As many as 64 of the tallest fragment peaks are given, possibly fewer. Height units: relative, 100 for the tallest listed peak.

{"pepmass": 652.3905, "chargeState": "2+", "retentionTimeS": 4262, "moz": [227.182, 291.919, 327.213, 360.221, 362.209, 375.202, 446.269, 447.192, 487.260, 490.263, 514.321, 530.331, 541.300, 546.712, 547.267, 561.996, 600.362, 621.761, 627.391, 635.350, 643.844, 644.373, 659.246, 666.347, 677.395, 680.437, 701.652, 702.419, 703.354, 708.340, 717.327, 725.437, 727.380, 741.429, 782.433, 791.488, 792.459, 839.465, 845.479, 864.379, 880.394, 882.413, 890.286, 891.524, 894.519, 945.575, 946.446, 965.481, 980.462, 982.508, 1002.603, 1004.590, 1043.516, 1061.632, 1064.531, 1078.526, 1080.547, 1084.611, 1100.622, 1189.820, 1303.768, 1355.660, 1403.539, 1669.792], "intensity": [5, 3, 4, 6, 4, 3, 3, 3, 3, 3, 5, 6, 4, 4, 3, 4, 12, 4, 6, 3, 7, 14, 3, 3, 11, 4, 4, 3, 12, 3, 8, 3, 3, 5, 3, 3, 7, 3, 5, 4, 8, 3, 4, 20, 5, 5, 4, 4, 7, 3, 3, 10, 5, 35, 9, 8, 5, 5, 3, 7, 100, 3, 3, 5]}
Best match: NKGITIFAVGVGK, probability 0.99
PTMs: none
Monoisotopic mass: 1302.7660 Da
Error: +0.4 ppm
Cleavages seen: 6 of 12
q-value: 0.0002
Organism: Homo sapiens
Explained peaks:
360.221 y4
530.331 y6
677.395 y7
891.524 y9
446.269 y9(2+)
1061.632 y11
627.391 b6
845.479 b8
1303.768 p
362.209 int. TIF
375.202 int. FAVG

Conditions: The material is from Homo sapiens. The study examines protein persulfidation and total proteome changes in esophageal epithelium across healthy squamous, reflux-exposed (GERD) and metaplastic (Barrett's esophagus) tissue from patients. Experimental models altering hydrogen sulfide levels are also used. Sample details: material: esophageal biopsy. The enzyme used for digestion was trypsin. The mass spectrometer was timsTOF Pro 2.